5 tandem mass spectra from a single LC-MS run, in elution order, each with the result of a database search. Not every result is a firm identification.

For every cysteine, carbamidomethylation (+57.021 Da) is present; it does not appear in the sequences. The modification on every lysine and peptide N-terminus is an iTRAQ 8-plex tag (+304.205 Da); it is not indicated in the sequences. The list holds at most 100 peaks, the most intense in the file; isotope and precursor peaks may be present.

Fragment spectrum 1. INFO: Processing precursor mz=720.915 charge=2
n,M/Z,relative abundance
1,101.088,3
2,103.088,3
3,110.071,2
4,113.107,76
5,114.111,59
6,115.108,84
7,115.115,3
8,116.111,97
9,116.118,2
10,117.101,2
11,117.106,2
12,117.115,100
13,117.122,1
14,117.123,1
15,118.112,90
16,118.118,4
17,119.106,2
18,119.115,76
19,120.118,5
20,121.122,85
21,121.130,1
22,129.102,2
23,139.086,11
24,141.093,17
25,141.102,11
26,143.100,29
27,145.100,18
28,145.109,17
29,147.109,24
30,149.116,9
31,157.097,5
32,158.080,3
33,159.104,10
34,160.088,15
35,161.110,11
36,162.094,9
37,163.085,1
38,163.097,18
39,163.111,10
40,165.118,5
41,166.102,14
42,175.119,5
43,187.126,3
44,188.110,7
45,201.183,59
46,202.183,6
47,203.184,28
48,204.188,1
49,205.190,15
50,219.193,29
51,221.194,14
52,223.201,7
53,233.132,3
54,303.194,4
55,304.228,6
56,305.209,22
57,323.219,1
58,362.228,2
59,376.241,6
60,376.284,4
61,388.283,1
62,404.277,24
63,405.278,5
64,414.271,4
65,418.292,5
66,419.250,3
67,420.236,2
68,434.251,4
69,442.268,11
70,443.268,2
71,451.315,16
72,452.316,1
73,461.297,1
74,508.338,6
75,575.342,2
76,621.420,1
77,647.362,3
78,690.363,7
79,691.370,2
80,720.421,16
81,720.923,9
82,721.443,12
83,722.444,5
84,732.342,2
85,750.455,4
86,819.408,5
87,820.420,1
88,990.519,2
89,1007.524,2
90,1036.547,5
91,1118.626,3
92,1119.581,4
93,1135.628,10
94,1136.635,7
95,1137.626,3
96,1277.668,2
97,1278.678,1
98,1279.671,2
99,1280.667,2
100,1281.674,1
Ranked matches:
- VGNDELGK via the M+1 peak [strong, 90%]
Fragment assignments: y1 at 451.315; y2 at 508.338; y3 at 621.420; y4 at 750.455; y7 at 1036.547; b1 at 404.277; b2 at 461.297; b3 at 575.342; b4 at 690.363; b5 at 819.408; a1 at 376.284; cleaved tag at 305.209; reporter ion at 113.107; reporter ion at 114.111; reporter ion at 115.108; reporter ion at 115.115; reporter ion at 116.111; reporter ion at 116.118; reporter ion at 117.106; reporter ion at 117.115; reporter ion at 117.122; reporter ion at 118.112; reporter ion at 118.118; reporter ion at 119.106; reporter ion at 119.115; reporter ion at 120.118; reporter ion at 121.122; b1 isotope at 405.278; y1 isotope at 452.316; b4 isotope at 691.370

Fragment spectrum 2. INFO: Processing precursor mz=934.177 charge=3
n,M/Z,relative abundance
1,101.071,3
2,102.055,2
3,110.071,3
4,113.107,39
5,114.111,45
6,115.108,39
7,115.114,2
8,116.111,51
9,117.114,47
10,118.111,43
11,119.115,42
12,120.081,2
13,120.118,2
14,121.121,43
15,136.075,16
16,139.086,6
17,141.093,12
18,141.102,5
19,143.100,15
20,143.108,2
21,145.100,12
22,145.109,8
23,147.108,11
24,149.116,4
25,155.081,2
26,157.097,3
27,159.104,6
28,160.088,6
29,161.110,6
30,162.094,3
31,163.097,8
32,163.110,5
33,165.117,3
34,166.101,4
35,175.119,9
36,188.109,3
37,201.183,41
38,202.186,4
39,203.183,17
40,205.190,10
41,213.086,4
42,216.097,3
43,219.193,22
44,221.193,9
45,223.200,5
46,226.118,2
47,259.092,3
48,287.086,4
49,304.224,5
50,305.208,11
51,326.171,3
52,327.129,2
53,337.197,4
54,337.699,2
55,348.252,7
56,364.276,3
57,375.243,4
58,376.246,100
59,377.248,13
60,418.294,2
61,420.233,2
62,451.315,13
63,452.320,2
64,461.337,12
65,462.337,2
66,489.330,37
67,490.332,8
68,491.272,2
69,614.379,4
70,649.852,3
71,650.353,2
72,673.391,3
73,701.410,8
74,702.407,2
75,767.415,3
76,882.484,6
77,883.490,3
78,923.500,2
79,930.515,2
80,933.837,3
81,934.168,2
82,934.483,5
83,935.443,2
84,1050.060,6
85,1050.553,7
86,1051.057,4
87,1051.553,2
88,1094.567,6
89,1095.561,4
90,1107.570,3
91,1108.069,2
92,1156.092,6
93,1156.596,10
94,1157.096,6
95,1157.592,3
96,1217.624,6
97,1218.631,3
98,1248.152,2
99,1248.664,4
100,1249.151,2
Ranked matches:
- AIPN[+0.9840]LLVMRPGDGTETSGAYK via the M+1 peak [moderate, 70%]
Fragment assignments: y1 at 451.315; y2 at 614.379; y6 at 930.515; y9 at 1217.624; y17 2+ at 1050.060; y18 2+ at 1107.570; y19 2+ at 1156.092; b1 at 376.246; b2 at 489.330; b4 at 701.410; a1 at 348.252; a2 at 461.337; precursor 3+ at 933.837; internal SGA at 216.097; internal IPN[+0.9840] at 326.171; internal PGDG at 327.129; Imm-E at 102.055; Imm-Y at 136.075; cleaved tag at 305.208; reporter ion at 113.107; reporter ion at 114.111; reporter ion at 115.108; reporter ion at 115.114; reporter ion at 116.111; reporter ion at 117.114; reporter ion at 118.111; reporter ion at 119.115; reporter ion at 120.118; reporter ion at 121.121; b1 isotope at 377.248; y1 isotope at 452.320; a2 isotope at 462.337; b2 isotope at 490.332; b4 isotope at 702.407; precursor 3+ isotope at 934.168; y17 2+ isotope at 1050.553; y17 2+ 2nd isotope at 1051.057; y17 2+ 3rd isotope at 1051.553; y18 2+ isotope at 1108.069; y19 2+ isotope at 1156.596; y19 2+ 2nd isotope at 1157.096; y19 2+ 3rd isotope at 1157.592; y9 isotope at 1218.631

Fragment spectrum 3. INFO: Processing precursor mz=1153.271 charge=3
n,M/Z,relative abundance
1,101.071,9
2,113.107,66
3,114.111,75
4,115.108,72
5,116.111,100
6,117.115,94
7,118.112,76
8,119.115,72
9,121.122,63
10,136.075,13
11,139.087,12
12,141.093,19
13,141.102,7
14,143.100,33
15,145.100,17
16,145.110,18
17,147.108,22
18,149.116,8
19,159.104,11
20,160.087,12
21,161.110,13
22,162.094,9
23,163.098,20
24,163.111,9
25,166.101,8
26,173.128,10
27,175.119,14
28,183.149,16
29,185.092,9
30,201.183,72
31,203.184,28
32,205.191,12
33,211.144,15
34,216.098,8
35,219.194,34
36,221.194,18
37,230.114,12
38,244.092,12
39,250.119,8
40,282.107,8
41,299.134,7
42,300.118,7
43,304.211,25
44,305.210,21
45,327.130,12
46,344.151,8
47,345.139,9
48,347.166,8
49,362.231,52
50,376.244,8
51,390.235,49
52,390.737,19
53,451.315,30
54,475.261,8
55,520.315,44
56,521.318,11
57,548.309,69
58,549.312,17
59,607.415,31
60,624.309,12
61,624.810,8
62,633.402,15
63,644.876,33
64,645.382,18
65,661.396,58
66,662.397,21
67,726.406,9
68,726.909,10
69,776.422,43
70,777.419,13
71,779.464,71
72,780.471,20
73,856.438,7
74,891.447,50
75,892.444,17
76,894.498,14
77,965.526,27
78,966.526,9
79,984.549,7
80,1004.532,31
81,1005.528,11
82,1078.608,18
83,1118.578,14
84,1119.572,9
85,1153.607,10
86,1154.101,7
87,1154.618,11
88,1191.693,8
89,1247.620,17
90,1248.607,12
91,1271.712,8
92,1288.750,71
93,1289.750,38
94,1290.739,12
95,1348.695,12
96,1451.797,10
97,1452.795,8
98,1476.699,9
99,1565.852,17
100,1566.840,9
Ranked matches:
- GWIN[+0.9840]DINETQNTTVNYPIIADGDRK via the M+1 peak [moderate, 80%]
Fragment assignments: y1 at 451.315; y2 at 607.415; y2 2+ at 304.211; y4 at 779.464; y4 2+ at 390.235; y5 at 894.498; y6 at 965.526; y7 at 1078.608; y8 at 1191.693; y9 at 1288.750; y9 2+ at 644.876; y10 at 1451.797; y10 2+ at 726.406; y11 at 1565.852; b1 at 362.231; b2 at 548.309; b3 at 661.396; b4 at 776.422; b5 at 891.447; b6 at 1004.532; b7 at 1118.578; b8 at 1247.620; b10 at 1476.699; y9-NH3 at 1271.712; a2 at 520.315; a3 at 633.402; internal PI-CO at 183.149; internal PI at 211.144; internal NT at 216.098; internal TQ at 230.114; internal NE at 244.092; internal NET-H2O at 327.130; internal NET at 345.139; Imm-Q at 101.071; Imm-Y at 136.075; cleaved tag at 305.210; reporter ion at 113.107; reporter ion at 114.111; reporter ion at 115.108; reporter ion at 116.111; reporter ion at 117.115; reporter ion at 118.112; reporter ion at 119.115; reporter ion at 121.122; y4 2+ isotope at 390.737; a2 isotope at 521.318; b2 isotope at 549.312; y9 2+ isotope at 645.382; b3 isotope at 662.397; y10 2+ isotope at 726.909; b4 isotope at 777.419; y4 isotope at 780.471; b5 isotope at 892.444; y6 isotope at 966.526; b6 isotope at 1005.528; b7 isotope at 1119.572; y9 isotope at 1289.750; y10 isotope at 1452.795

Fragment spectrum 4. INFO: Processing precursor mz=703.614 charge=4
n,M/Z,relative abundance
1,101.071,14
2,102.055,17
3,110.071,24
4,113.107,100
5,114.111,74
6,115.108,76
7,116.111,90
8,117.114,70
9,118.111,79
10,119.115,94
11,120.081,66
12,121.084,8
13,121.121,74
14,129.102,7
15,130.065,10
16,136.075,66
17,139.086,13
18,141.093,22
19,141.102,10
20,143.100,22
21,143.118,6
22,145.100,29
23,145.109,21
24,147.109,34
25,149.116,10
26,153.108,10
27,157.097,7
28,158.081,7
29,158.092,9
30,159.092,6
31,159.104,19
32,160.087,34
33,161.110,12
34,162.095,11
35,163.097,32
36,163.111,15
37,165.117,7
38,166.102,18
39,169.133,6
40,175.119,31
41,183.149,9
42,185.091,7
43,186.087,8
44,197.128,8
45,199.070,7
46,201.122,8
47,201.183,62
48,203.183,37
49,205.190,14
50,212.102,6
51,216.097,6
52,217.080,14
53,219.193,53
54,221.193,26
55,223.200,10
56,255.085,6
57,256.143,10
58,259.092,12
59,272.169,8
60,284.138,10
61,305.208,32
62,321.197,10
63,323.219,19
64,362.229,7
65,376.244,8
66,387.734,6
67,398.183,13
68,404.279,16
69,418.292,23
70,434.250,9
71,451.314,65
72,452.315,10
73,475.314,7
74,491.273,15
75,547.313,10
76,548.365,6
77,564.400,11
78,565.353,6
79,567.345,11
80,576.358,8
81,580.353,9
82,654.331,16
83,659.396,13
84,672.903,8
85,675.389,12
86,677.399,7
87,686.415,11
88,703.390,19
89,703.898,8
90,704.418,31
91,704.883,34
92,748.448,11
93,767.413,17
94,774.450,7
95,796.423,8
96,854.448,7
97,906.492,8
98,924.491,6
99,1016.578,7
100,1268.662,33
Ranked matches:
- GEYLSSSQLDALSAM[+15.9949]VADSNK via the M+1 peak [moderate, 80%]
Fragment assignments: y1 at 451.314; y2 at 565.353; b1 at 362.229; b2 at 491.273; b3 at 654.331; b4 at 767.413; b5 at 854.448; Imm-Q at 101.071; Imm-E at 102.055; Imm-Y at 136.075; cleaved tag at 305.208; reporter ion at 113.107; reporter ion at 114.111; reporter ion at 115.108; reporter ion at 116.111; reporter ion at 117.114; reporter ion at 118.111; reporter ion at 119.115; reporter ion at 121.121; y1 isotope at 452.315

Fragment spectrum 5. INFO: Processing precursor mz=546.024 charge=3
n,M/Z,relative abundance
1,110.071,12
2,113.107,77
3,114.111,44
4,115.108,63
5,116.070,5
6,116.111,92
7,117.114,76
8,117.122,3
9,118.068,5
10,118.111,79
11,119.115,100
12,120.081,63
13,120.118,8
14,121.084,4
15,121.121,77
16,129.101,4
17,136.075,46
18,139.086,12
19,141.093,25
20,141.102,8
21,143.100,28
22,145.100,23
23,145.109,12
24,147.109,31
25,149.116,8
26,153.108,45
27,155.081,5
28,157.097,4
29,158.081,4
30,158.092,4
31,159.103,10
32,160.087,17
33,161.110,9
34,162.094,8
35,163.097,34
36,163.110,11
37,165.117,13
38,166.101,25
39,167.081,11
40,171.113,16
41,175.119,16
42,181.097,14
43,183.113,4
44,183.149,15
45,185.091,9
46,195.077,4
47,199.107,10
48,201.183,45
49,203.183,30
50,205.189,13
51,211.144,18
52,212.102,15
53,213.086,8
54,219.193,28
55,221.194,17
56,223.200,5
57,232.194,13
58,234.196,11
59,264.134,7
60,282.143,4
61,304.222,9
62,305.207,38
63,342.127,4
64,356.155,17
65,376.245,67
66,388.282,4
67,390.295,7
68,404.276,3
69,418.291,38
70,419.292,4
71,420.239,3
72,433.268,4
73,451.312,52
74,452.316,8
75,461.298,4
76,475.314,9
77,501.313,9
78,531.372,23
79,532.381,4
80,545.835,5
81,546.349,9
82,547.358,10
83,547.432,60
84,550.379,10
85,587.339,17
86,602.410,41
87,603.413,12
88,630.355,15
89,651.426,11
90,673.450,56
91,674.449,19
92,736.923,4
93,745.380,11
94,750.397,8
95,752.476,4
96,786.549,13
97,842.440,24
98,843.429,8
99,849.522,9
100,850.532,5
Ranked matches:
- LLAALPTTVK via the M+1 peak [very strong, 99%]
Fragment assignments: y1 at 451.312; y2 at 550.379; y3 at 651.426; y4 at 752.476; y5 at 849.522; b1 at 418.291; b2 at 531.372; b3 at 602.410; b4 at 673.450; a1 at 390.295; cleaved tag at 305.207; reporter ion at 113.107; reporter ion at 114.111; reporter ion at 115.108; reporter ion at 116.111; reporter ion at 117.114; reporter ion at 117.122; reporter ion at 118.111; reporter ion at 119.115; reporter ion at 120.118; reporter ion at 121.121; b1 isotope at 419.292; y1 isotope at 452.316; b3 isotope at 603.413; b4 isotope at 674.449; y5 isotope at 850.532

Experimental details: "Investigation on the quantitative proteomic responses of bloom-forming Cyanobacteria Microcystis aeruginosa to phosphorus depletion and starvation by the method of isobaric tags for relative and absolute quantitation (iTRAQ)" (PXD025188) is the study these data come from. Sample species: Microcystis aeruginosa. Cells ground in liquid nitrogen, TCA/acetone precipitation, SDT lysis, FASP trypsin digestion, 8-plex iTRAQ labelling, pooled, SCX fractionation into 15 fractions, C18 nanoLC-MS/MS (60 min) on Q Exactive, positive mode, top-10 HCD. Digestion: trypsin. Instrument: Q Exactive HF, HCD.